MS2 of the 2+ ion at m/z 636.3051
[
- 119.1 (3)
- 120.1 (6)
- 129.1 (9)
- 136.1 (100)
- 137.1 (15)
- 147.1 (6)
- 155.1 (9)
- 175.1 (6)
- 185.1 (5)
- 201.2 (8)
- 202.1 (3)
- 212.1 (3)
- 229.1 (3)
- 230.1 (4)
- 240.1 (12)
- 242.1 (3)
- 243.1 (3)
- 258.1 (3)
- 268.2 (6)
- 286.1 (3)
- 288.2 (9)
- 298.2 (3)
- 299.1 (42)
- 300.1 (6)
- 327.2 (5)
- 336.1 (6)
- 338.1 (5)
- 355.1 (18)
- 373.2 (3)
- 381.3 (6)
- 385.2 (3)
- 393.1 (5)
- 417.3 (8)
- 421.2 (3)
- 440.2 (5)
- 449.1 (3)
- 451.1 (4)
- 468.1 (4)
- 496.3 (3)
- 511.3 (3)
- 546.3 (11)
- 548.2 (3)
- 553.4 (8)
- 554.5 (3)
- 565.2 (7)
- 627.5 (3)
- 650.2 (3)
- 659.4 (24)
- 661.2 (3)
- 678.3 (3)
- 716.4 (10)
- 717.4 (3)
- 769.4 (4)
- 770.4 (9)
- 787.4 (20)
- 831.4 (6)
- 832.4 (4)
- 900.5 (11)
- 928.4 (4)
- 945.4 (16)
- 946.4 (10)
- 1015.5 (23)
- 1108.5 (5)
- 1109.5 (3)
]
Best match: YYNDYGDIIK[Label:13C(6)15N(2)] (99%)
Mods: a heavy SILAC label on K10 | Formula: C53[13C]6H82N10[15N]2O19 | Monoisotopic mass: 1270.5961 Da | Precursor mass error: -0.4 ppm | Explained intensity: 26% | Order not fixed by the main ion series: none
Fragment ions:
y1 155.1
y2 268.2
a2 299.1
b2 327.2
y3 381.3
y4 496.3
y5 553.4
y5+i 554.5
y6 716.4
y6+i 717.4
y7 831.4
y7+i 832.4
y8-17 928.4
y8 945.4
y8+i 946.4
y9 1108.5
y9+i 1109.5

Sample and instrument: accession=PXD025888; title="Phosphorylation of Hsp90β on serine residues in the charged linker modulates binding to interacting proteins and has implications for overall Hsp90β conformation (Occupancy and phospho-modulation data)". Sample from Homo sapiens. Measured on Orbitrap Fusion. Fragment masses are of low resolution, good to about 0.5 m/z.